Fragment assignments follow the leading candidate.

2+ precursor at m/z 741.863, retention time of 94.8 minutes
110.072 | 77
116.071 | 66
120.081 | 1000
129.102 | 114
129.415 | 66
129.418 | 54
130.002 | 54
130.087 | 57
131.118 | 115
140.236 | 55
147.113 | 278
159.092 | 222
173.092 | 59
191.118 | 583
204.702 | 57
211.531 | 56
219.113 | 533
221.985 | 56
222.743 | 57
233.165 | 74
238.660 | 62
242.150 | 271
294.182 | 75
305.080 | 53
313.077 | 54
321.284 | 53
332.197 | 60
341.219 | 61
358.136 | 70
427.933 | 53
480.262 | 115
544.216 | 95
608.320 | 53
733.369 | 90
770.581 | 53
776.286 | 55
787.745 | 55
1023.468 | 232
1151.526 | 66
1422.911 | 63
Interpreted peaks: 120.081 (Imm-F); 129.102 (y1-18); 130.087 (y1-17); 147.113 (y1); 159.092 (Imm-W); 191.118 (a2); 219.113 (b2); 242.150 (int LQ); 294.182 (y2); 332.197 (b3); 358.136 (int NDQ); 480.262 (y3); 544.216 (int QWND); 608.320 (y4); 1023.468 (y7); 1151.526 (y8)
Candidates:
* AFLQWNDQWFK: 99%
PTMs: none
Molecular formula: C73H95N17O17
Calculated monoisotopic mass: 1481.7092 Da
Bond coverage: 7 of 10
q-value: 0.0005
Neutral mass: 1481.711 Da
Peptide ends: one end was not made by the enzyme

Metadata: The sample was digested using trypsin. Measured on Q Exactive.